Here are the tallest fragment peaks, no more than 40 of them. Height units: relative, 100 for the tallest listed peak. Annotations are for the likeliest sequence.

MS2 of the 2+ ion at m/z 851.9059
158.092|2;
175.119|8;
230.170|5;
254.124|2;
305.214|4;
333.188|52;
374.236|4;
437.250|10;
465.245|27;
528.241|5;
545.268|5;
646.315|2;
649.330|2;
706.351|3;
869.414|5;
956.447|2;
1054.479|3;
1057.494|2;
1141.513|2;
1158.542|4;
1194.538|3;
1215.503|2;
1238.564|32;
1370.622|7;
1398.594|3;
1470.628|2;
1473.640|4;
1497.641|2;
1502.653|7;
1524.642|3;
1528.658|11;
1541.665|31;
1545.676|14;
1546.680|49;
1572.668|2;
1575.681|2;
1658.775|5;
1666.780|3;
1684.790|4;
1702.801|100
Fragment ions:
175.119	y1 +R
333.188	y3 +GT
545.268	y5 +PD
646.315	y6 +T
1054.479	y10
1141.513	y11 +S
1238.564	y12 +P
465.245	b1 +[TMTpro]-C[Carbamidomethyl]
649.330	b3 +PS
706.351	b4 +G
869.414	b5 +Y
956.447	b6 +S
1057.494	b7 +T
1158.542	b8 +T
1370.622	b10 +PD
158.092	y1-NH3
528.241	y5-NH3
437.250	a1
1702.801	prec
305.214	tag ion
Assignment: [TMTpro]-C[Carbamidomethyl]PSGYSTTPDGTR
Match confidence: very strong, 99%
Chemical formula: C64[13C]7H112N18[15N]2O26S | Intensity explained: 63% | Protein match: Fibrillin-1 (LOC103055890, A0A9F2Q3J5) | Residues: 324-336 | Protein's organism: Python bivittatus | Neutral mass: 1701.797 Da

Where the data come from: Sample origin: Python bivittatus. The enzyme used for digestion was trypsin. The data come from Q Exactive HF-X. Note that fragments of known charge are reported as if singly charged.